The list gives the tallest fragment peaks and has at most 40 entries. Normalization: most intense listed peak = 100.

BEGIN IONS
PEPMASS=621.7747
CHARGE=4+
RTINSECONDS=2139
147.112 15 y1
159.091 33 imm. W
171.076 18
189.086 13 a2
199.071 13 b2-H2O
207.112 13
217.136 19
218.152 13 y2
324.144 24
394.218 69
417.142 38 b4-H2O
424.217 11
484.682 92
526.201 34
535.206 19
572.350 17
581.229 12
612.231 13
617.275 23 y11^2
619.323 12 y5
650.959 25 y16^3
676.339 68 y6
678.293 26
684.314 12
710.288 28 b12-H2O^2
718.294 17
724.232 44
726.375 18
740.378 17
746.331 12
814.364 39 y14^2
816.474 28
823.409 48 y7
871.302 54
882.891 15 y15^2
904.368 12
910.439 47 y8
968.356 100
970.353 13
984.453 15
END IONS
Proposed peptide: ESAM(+15.99)VWHHQEADHSFGSWQAK
How sure: very high, 99%
Other possibilities: none close
Theoretical neutral mass: 2483.0713 Da
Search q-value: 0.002

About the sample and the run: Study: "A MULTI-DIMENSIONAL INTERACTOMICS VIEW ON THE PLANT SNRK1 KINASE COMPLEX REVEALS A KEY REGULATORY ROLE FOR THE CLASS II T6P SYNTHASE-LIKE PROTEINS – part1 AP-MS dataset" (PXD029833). Source organism: Arabidopsis thaliana. The enzyme used for digestion was trypsin.